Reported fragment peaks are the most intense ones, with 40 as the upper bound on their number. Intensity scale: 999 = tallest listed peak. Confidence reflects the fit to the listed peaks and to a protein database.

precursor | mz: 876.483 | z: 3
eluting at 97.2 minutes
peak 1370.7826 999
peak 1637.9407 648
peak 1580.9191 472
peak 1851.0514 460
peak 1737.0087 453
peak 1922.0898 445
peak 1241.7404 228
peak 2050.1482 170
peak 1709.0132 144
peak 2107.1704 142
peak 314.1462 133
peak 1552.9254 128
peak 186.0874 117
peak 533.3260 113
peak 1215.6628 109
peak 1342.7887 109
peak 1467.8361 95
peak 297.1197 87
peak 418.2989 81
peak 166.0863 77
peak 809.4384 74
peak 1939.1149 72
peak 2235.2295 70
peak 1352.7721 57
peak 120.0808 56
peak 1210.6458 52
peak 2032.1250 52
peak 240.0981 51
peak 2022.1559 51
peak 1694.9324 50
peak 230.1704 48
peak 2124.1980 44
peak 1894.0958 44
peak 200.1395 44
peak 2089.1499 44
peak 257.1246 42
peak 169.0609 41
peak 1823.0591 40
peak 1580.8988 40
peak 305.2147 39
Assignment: [TMTpro]-IDFEK[TMTpro]EPLGVNAQGQQVF
Posterior probability: 99%
Elemental formula: C107[13C]14H189N25[15N]4O35 | Intensity explained: 90% | Cleavages seen: 15 of 17 | Species: Rattus norvegicus | Observed mass: 2626.427 Da
Assigned peaks: {"120.0808": "Imm-F", "166.0863": "y1", "186.0874": "internal NA", "257.1246": "internal QQ", "305.2147": "tag ion", "314.1462": "internal NAQ", "418.2989": "b1", "533.3260": "b2", "809.4384": "b4", "1241.7404": "b5", "1342.7887": "a6", "1352.7721": "b6-H2O", "1370.7826": "b6", "1467.8361": "b7", "1552.9254": "a8", "1580.9191": "b8", "1637.9407": "b9", "1709.0132": "a10", "1737.0087": "b10", "1823.0591": "a11", "1851.0514": "b11", "1894.0958": "a12", "1922.0898": "b12", "2022.1559": "a13", "2032.1250": "b13-H2O", "2050.1482": "b13", "2089.1499": "b14-H2O", "2107.1704": "b14", "2235.2295": "b15"}

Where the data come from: Organism(s): Rattus norvegicus. Experimental condition: material: hippocampus; time: young adult (8 weeks old at start); tmt mix: ethanol gavage and water gavage rats; fraction: 3. The protein sample was treated with trypsin for digestion. Spectrometer: Q Exactive HF.